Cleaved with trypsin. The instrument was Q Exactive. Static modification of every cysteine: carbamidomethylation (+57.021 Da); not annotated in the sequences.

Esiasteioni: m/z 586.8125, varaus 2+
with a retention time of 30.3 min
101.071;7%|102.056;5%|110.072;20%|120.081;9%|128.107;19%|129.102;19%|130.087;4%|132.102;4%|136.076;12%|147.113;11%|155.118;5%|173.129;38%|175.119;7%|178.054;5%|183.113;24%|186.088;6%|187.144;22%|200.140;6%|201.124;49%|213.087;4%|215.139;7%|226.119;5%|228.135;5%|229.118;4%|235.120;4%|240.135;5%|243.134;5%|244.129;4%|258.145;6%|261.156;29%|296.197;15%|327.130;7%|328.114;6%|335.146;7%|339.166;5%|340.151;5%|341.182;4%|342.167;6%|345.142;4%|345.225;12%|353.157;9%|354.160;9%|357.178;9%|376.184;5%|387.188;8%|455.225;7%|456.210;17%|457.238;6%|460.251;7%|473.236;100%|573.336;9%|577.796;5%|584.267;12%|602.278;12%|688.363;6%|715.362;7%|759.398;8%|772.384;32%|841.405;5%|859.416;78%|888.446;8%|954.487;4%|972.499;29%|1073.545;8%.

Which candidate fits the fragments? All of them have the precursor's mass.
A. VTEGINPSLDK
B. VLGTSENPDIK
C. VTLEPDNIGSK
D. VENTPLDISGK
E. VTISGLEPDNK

E. Matched b and y ions stand at 5 for A, 3 for B, 5 for C, 3 for D and 11 for E.

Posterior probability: 0.99
Annotated peaks: y4 at 473.236 | y8 at 859.416 | b2 at 201.124 | a2 at 173.129 | y7 at 772.384 | y9 at 972.499 | y2 at 261.156 | b2-18 at 183.113 | internal TI-28 at 187.144 | y1-18 at 129.102 | y4-17 at 456.210 | b3-18 at 296.197 | y5 at 602.278 | y5-18 at 584.267 | y1 at 147.113 | internal SGLE at 387.188 | y10 at 1073.545 | internal PDN at 327.130 | y4-18 at 455.225 | internal TI at 215.139 | y6 at 715.362 | internal ISG at 258.145 | Imm-E at 102.056 | internal ISG-18 at 240.135 | y8-18 at 841.405 | y3 at 376.184 | internal LE at 243.134 | y1-17 at 130.087 | y2-17 at 244.129 | y9-18 at 954.487 | internal PD at 213.087